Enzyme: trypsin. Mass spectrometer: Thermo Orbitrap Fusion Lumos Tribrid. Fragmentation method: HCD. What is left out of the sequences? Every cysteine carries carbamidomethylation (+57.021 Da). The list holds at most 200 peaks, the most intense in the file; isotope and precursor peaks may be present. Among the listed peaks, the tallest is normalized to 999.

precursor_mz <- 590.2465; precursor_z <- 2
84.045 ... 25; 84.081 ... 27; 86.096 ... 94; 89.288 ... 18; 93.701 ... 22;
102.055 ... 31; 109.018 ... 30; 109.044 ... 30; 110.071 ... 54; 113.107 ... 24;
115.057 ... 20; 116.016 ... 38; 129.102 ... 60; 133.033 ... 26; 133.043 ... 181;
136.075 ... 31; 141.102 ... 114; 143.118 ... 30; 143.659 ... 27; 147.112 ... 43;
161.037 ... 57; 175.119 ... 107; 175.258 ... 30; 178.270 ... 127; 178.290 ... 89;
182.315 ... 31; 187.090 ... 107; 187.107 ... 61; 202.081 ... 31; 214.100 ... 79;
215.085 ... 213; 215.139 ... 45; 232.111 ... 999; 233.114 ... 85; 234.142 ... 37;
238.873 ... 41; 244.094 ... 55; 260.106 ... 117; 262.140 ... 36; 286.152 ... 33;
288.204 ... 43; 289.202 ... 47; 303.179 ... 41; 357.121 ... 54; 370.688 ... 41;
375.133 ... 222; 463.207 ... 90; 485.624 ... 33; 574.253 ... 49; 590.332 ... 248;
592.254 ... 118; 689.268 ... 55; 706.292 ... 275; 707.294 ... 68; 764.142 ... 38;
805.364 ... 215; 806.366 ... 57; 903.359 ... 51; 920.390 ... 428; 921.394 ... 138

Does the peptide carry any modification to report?
Negative.

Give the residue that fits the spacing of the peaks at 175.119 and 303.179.
The residue mass of glutamine (Q) is 128.059, which matches the gap of 128.060.

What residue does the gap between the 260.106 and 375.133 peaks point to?
The observed gap, 115.027, agrees with the residue mass of aspartate (D), 115.027.

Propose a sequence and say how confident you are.
CVDVNECQR (confidence 0.99)

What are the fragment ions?
175.12 y(1), 303.18 y(2), 463.21 y(3), 592.25 y(4), 706.29 y(5), 805.36 y(6), 920.39 y(7), 260.11 b(2), 375.13 b(3), 286.15 y(2)-NH3, 689.27 y(5)-NH3, 903.36 y(7)-NH3, 357.12 b(3)-H2O, 133.04 a(1), 232.11 a(2), 244.09 int. NE, 84.05 E-H2O immonium, 102.06 E immonium, 233.11 a(2) iso1, 707.29 y(5) iso1, 806.37 y(6) iso1, 921.39 y(7) iso1